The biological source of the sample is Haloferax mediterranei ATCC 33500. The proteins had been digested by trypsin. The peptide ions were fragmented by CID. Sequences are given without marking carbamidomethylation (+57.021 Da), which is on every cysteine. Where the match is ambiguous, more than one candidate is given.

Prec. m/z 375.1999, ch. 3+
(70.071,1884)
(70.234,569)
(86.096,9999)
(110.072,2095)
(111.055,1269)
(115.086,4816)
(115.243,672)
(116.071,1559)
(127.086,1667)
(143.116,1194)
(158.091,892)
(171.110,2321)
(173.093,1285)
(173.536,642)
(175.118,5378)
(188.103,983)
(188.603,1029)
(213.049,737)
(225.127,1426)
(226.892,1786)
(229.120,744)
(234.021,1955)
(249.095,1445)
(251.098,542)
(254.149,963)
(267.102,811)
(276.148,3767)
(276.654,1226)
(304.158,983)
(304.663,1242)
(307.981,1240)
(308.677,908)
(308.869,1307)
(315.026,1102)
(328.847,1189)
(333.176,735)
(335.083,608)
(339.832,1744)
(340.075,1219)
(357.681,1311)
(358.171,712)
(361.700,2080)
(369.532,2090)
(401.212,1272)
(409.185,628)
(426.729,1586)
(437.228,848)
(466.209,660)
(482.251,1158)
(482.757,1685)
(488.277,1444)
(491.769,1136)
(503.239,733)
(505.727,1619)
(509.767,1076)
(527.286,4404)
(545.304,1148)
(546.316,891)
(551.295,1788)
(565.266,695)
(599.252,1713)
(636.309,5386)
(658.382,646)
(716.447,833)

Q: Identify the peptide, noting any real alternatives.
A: AAEHGLGIAER (prob. 99%)

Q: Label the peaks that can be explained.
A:
86.096,immonium L/I
110.072,immonium H
115.086,a2
158.091,y1-NH3
175.118,y1
188.103,y3(2+)
304.158,y2
358.171,y3-NH3
409.185,b4
466.209,b5
482.251,y9-H2O(2+)
488.277,y4
527.286,y5-H2O
545.304,y5
636.309,b7
658.382,y6

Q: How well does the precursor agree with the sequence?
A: Theory gives m/z 375.2000; the error is then -0.3 ppm.

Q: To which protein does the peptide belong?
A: Universal stress protein (uspA, I3RA02), residues 172 to 182.